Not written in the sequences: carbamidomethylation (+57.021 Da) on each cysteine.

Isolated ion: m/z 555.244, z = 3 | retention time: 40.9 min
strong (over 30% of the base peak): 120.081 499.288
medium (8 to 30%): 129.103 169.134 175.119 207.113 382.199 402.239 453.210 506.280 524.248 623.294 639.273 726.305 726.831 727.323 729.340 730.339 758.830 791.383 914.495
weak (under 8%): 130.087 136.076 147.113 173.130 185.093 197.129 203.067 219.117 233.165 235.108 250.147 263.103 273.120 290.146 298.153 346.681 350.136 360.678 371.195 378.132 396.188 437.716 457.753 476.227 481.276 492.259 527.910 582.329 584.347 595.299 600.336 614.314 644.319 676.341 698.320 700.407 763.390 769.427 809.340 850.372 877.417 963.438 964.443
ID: FGDRFPAM(+15.99)SDAYDR
Probability correct: 99%
Mods: oxidation on M8 | Molecular formula: C72H102N20O24S | Matched intensity: 44% | Cleavages seen: 11 of 13 | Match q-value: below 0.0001 | Source protein: Purine nucleoside phosphorylase (PNP, P00491) | Neutral mass: 1662.710 Da
Fragment matches: Imm-F = 120.081; Imm-Y = 136.076; y1 = 175.119; y2-NH3 = 273.120; y2 = 290.146; internal-DAY = 350.136; b6 2+ = 360.678; y3 = 453.210; b4 = 476.227; y4 = 524.248; a5 = 595.299; b5 = 623.294; y5 = 639.273; y6 = 726.305; y13-CH4SO 2+ = 726.831; y13 2+ = 758.830; a7 = 763.390; b7 = 791.383; y7-CH4SO = 809.340
Further peaks fit a co-eluting peptide: LKGEATVSFDDPPSAK, charge 3, m/z 554.62; its peaks: y1 = 147.113; y4 = 402.239; b5 = 499.288; b6 = 600.336; y6 = 614.314; y7 = 729.340; y9 = 963.438

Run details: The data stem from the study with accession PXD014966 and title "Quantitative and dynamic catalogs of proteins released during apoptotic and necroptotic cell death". Organism(s): Homo sapiens. Sample details: time: 1 h; method: label-free. The digestion used trypsin. Peptide fragmentation: HCD.